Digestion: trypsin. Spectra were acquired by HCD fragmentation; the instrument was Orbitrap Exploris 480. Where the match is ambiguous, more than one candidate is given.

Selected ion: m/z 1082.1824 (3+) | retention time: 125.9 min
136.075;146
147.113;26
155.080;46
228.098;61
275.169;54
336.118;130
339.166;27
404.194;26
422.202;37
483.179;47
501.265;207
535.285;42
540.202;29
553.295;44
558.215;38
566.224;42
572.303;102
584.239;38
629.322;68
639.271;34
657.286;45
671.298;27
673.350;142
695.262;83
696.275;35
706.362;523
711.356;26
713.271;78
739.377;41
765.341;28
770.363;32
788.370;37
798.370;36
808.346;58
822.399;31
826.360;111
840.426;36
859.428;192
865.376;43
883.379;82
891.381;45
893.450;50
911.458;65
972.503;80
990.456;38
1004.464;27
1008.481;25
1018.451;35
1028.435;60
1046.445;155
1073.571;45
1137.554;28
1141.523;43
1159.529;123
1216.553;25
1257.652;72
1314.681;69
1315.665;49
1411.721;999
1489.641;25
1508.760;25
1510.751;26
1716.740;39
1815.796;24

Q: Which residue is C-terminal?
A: Lysine, symbol K.

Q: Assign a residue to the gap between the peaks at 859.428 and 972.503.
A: The two peaks differ by 113.075; this matches leucine or isoleucine (L/I), residue mass 113.084.

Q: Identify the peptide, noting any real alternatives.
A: DGYFTELGYIGSDATGSVPGPSTLWTAPEGAK
ID confidence: confident, 99%
Not ruled out: none

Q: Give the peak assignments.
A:
136.075: immonium Y
147.113: y1
155.080: internal-PG
275.169: y3
336.118: b3
339.166: internal-PGPS
483.179: b4
501.265: y5
553.295: internal-PGPSTL
566.224: b5-H2O
572.303: y6
584.239: b5
629.322: y12²⁺
673.350: y7
695.262: b6-H2O
706.362: y14²⁺
713.271: b6
798.370: a7
808.346: b7-H2O
826.360: b7
859.428: y8
865.376: b8-H2O
883.379: b8
972.503: y9
1018.451: a9
1028.435: b9-H2O
1046.445: b9
1073.571: y10
1141.523: b10-H2O
1159.529: b10
1216.553: b11
1257.652: y12
1314.681: y13
1411.721: y14
1489.641: b14
1716.740: b17-H2O
1815.796: b18-H2O

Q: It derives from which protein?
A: Membrane protein insertase YidC (yidC, Q1MM58, Rhizobium johnstonii), residues 135 to 166 (shared; other genes: 1).

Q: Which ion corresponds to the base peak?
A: m/z: 1411.721 | Ion: y14 | Description: the last 14 residues (PGPSTLWTAPEGAK), charge 1+

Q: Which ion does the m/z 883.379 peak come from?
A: Peak m/z 883.379 -> b8: the first 8 residues (DGYFTELG), charge 1+.

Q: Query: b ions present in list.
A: b3, b4, b5, b6, b7, b8, b9, b10, b11 and b14.